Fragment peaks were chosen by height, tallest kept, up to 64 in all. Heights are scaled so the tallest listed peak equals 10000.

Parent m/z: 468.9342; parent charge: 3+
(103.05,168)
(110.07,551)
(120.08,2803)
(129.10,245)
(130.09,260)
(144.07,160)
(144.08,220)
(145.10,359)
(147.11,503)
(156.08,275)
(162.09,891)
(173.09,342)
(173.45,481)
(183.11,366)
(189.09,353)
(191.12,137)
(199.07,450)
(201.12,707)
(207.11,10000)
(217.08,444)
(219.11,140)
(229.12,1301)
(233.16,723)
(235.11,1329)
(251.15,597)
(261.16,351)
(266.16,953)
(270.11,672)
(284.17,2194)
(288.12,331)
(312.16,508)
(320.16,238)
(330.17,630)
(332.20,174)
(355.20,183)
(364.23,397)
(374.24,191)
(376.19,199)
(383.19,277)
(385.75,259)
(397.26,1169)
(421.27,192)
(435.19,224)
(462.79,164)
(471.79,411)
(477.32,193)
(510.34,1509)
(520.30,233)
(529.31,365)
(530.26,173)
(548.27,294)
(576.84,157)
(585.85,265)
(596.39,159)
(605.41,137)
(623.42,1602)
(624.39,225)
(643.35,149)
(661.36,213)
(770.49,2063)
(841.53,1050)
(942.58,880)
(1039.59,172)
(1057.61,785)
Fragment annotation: imm. H (110.07), imm. F (120.08), y1-H2O (129.10), y1-NH3 (130.09), TA-CO internal (145.10), y1 (147.11), TA internal (173.09), DT-CO internal (189.09), AF-CO internal (191.12), DT-H2O internal (199.07), LD-CO internal (201.12), a2 (207.11), DT internal (217.08), AF internal (219.11), LD internal (229.12), FL-CO internal (233.16), b2 (235.11), LH internal (251.15), FL internal (261.16), y2-H2O (266.16), DTA-H2O internal (270.11), y2 (284.17), DTA internal (288.12), LDT-H2O internal (312.16), TAF internal (320.16), LDT internal (330.17), AFL internal (332.20), LLH internal (364.23), FLL internal (374.24), FLD internal (376.19), y6²⁺ (385.75), y3 (397.26), y7²⁺ (421.27), DTAF internal (435.19), y8-H2O²⁺ (462.79), y8²⁺ (471.79), LLLH internal (477.32), y4 (510.34), y9-H2O²⁺ (520.30), y9²⁺ (529.31), y10-H2O²⁺ (576.84), y10²⁺ (585.85), y5 (623.42), y6 (770.49), y7 (841.53), y8 (942.58), y9-H2O (1039.59), y9 (1057.61)
Proposed peptide: SFLDTAFLLLHK
Confidence: 99%
Other possibilities: none close
Modified residues: none | Elemental formula: C68H105N15O17 | Matched intensity: 90% | Bonds covered: 10 of 11 | Protein: Citrate synthase (cisY, A0AA86DZI5) | Taxon: Sulfurospirillum multivorans | Precursor neutral mass: 1403.781 Da | Residues whose order the peaks leave open: S1-F2

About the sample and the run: The study covers Sulfurospirillum multivorans and Sulfurospirillum cavolei NBRC 109482. Protease used: trypsin. MS2 spectra: HCD, acquired on Orbitrap Fusion.